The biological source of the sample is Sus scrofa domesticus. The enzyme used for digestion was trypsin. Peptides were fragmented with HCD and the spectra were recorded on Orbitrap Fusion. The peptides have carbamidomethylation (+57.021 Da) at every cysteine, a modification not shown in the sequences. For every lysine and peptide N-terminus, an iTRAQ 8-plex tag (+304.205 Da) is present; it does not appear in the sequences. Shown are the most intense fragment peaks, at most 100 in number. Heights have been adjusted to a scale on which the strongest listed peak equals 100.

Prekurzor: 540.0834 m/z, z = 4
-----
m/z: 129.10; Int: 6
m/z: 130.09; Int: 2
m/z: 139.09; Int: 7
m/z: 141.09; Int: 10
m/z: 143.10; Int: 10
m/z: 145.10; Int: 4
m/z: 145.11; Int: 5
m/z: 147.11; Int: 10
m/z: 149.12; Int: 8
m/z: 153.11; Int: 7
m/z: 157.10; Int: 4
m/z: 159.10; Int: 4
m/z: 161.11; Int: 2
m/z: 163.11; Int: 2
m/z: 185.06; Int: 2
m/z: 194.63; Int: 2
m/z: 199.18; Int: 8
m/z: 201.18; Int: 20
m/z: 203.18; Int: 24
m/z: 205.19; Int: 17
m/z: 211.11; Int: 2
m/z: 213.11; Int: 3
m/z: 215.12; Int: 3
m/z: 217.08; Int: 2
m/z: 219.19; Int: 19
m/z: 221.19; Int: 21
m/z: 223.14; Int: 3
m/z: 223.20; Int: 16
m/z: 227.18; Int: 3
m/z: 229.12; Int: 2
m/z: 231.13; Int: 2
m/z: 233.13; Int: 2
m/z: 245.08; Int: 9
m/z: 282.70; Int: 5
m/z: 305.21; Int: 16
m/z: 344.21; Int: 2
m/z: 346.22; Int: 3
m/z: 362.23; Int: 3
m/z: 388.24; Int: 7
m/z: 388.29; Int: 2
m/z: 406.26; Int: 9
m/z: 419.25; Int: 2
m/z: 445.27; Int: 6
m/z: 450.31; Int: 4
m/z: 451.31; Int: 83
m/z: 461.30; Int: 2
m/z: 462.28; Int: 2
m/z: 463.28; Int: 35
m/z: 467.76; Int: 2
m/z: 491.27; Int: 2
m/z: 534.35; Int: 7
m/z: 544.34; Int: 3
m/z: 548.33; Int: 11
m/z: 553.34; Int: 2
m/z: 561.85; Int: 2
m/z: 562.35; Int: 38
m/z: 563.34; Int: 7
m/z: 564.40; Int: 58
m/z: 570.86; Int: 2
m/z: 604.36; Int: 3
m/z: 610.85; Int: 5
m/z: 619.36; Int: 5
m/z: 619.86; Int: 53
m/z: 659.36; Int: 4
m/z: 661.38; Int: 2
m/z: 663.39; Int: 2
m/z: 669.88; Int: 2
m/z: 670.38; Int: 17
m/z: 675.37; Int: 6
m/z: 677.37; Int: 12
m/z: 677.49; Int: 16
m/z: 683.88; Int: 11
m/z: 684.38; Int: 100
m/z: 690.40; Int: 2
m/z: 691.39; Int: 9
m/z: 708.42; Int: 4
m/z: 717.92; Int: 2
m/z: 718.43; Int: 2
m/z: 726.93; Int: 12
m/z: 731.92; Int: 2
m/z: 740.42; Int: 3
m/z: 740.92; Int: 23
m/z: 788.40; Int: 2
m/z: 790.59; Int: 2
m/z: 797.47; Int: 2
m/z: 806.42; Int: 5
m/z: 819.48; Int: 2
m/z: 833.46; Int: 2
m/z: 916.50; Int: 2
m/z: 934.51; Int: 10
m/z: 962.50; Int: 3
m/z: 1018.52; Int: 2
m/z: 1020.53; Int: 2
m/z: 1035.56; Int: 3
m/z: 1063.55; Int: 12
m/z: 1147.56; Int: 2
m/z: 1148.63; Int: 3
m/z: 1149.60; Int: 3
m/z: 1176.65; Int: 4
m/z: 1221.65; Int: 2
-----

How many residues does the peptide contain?
A total of 11 residues.

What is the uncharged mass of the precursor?
The expression (m/z − 1.00728) × 4 evaluates to 2156.304 Da.

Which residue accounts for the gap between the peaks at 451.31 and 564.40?
The gap comes to 113.09. The residue that fits is leucine or isoleucine (L/I), residue mass 113.08.

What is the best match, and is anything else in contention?
TGVEKDEIILK
Chance of being right: 99%

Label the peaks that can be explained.
129.10,int. GV-CO
157.10,int. GV
199.18,int. II-CO
211.11,int. VE-H2O
217.08,int. DE-CO
227.18,int. II
229.12,int. VE
245.08,int. DE
282.70,y2 2+
406.26,b1
445.27,b2-H2O
451.31,y1
463.28,b2
534.35,a3
544.34,b3-H2O
548.33,int. KD
553.34,b5-H2O 2+
562.35,b3
564.40,y2
610.85,b6-H2O 2+
619.86,b6 2+
659.36,int. EKD-H2O
663.39,a4
675.37,b7-H2O 2+
677.37,int. EKD
677.49,y3
684.38,b7 2+
691.39,b4
718.43,int. GVEK
731.92,b8-H2O 2+
740.92,b8 2+
797.47,b9 2+
806.42,int. EKDE